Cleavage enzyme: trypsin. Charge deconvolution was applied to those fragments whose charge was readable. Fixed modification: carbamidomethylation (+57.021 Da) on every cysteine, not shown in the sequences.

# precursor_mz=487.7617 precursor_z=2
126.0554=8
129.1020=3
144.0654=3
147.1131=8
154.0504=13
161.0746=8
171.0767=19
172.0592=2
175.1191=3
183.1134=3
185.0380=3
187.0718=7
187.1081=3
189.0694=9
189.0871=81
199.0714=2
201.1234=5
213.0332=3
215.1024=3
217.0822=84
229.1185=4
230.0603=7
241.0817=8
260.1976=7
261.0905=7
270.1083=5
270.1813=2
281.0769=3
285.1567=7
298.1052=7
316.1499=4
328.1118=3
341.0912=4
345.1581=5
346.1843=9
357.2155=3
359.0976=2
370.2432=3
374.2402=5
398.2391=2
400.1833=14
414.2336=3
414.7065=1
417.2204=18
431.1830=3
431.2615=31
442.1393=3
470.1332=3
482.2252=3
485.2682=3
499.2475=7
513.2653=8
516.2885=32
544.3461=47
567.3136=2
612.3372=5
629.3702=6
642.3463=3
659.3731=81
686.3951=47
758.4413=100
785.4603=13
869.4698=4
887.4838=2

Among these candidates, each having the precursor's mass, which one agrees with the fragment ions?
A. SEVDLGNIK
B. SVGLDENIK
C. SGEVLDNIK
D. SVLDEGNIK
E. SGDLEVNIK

Option A: SEVDLGNIK. A count of matched b and y ions gives 10 for A, 6 for B, 4 for C, 6 for D and 4 for E.

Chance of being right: 0.99
Fragment assignments:
129.1020 y1-H2O
147.1131 y1
187.1081 int. VD-CO
189.0871 a2
199.0714 b2-H2O
201.1234 int. EV-CO
215.1024 int. VD
217.0822 b2
229.1185 int. EV
260.1976 y2
285.1567 int. LGN
316.1499 b3
357.2155 y3-NH3
374.2402 y3
398.2391 int. LGNI
400.1833 int. DLGN
414.2336 y4-NH3
431.2615 y4
544.3461 y5
642.3463 y6-NH3
659.3731 y6
758.4413 y7
869.4698 y8-H2O
887.4838 y8